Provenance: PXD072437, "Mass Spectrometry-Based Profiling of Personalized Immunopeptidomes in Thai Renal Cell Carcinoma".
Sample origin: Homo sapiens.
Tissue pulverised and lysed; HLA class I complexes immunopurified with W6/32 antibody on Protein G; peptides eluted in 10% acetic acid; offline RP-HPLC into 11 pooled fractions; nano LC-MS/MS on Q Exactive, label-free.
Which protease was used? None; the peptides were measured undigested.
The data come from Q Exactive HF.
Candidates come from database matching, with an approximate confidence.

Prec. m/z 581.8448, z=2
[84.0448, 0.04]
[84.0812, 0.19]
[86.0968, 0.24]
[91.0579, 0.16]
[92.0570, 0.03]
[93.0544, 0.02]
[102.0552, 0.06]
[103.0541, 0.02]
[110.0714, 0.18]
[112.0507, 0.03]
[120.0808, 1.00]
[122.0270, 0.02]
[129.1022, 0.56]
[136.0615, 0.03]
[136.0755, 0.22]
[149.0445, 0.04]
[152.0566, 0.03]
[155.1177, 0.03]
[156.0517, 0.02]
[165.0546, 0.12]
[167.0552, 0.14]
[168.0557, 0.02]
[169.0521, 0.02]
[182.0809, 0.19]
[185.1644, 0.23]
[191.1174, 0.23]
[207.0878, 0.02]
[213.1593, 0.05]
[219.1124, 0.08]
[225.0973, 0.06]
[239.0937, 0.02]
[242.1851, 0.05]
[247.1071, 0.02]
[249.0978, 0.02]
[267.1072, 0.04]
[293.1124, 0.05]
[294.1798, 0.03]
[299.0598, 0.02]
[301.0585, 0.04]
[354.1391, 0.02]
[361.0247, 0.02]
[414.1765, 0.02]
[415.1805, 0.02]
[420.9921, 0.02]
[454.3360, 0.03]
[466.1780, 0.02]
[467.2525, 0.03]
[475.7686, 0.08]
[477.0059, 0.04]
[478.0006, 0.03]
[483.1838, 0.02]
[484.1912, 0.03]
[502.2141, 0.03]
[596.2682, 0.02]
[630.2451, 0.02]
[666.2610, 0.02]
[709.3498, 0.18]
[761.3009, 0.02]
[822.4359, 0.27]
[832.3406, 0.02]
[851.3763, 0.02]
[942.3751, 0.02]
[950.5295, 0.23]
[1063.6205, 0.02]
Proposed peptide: VLKIIREEY [almost certain, 99%]
Chemical formula: C54H91N13O15
Precursor error: -0.6 ppm
Intensity explained: 38%
Bonds covered: 6 of 8
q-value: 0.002
Protein match: Translation initiation factor eIF2B subunit beta (EIF2B2, P49770)
Position in protein: 85-93
Species: Homo sapiens
Stretches of unproven order: R6-E8
Identified fragments: 182.08 -> y1, 596.27 -> y4, 709.35 -> y5, 822.44 -> y6, 950.53 -> y7, 475.77 -> y7^2+, 1063.62 -> y8, 213.16 -> b2, 454.34 -> b4, 293.11 -> y2-H2O, 467.25 -> y7-NH3^2+, 185.16 -> a2, 84.04 -> immonium E-H2O, 84.08 -> immonium K-NH3, 86.10 -> immonium L/I, 102.06 -> immonium E, 136.08 -> immonium Y